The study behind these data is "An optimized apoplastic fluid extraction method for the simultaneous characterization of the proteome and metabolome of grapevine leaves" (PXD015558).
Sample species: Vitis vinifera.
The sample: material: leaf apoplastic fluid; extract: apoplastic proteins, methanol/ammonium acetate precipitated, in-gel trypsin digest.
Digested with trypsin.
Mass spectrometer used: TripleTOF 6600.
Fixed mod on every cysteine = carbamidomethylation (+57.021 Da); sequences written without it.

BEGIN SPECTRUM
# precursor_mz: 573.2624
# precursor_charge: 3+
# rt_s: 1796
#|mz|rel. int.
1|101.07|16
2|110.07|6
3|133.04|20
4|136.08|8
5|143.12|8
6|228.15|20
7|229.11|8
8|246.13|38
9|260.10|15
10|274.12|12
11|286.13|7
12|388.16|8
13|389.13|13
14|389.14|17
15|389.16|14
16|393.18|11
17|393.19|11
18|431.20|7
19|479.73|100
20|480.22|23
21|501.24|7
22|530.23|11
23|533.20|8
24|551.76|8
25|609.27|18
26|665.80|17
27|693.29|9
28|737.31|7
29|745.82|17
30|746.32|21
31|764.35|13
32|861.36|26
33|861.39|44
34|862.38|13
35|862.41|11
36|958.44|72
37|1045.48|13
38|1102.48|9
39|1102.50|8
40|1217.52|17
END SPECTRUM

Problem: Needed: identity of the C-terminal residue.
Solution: K, that is, lysine.

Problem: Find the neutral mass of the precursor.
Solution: 1716.765 Da, obtained as 3 × (m/z − 1.00728).

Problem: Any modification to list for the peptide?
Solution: No, nothing to report.

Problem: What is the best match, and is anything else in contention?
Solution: GAVCLDGSPPAYHMDK
ID confidence: 99%

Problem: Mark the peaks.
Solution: y3 = 393.18 | y4 = 530.23 | y5 = 693.29 | y6 = 764.35 | y7 = 861.39 | y7 2+ = 431.20 | y8 = 958.44 | y8 2+ = 479.73 | y9 = 1045.48 | y10 = 1102.50 | y10 2+ = 551.76 | y11 = 1217.52 | y11 2+ = 609.27 | y12 2+ = 665.80 | y13 2+ = 745.82 | b4 = 388.16 | b5 = 501.24 | y6-H2O = 746.32 | y13-NH3 2+ = 737.31 | a2 = 101.07 | LD internal = 229.11 | CL-CO internal = 246.13 | VC internal = 260.10 | CL internal = 274.12 | CLD internal = 389.14 | immonium H = 110.07 | immonium C(cam) = 133.04 | y8 2+ isotope = 480.22 | y7 isotope = 862.38